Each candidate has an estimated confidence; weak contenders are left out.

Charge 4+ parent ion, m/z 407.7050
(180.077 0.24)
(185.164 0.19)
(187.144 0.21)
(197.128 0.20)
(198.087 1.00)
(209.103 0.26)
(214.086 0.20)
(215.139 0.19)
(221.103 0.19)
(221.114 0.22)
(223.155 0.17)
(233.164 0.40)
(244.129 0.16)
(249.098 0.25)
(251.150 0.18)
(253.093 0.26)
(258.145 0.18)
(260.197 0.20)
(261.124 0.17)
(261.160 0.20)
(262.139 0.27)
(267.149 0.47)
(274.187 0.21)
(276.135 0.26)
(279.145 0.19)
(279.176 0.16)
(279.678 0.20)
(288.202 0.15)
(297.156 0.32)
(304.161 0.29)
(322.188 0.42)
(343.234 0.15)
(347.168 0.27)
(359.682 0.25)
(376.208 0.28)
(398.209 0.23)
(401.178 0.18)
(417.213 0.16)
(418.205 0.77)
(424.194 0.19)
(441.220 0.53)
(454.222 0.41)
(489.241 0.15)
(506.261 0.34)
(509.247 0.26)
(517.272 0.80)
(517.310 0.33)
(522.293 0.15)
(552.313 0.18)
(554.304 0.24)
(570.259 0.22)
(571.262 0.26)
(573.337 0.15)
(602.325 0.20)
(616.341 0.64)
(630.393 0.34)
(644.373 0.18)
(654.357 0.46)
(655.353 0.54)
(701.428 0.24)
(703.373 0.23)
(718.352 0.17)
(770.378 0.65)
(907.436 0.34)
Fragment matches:
304.161 y2 +ER
441.220 y3 +H
221.114 y3++
554.304 y4 +L
655.353 y5 +T
770.378 y6 +D
907.436 y7 +H
454.222 y7++
424.194 y3-NH3
509.247 y8-H2O++
267.149 a2
Assignment: FFQAVQHDTLHER
ID confidence: almost certain
Modifications: none
Molecular formula: C73H106N22O21
Precursor error: +0.4 ppm
Matched intensity: 22%
Bond coverage: 6 of 12
Organism: Chlorobaculum tepidum
Residues whose order the peaks leave open: F1-Q6, E12-R13

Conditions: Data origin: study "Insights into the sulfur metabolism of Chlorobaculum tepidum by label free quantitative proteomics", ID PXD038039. The sample was prepared from Chlorobaculum tepidum TLS. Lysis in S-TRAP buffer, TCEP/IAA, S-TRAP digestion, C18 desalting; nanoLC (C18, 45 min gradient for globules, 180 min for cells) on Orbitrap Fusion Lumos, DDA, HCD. The sample: material: whole cell lysate; time: 20 hours post incubation. The protease here was trypsin. Fragmentation type: HCD.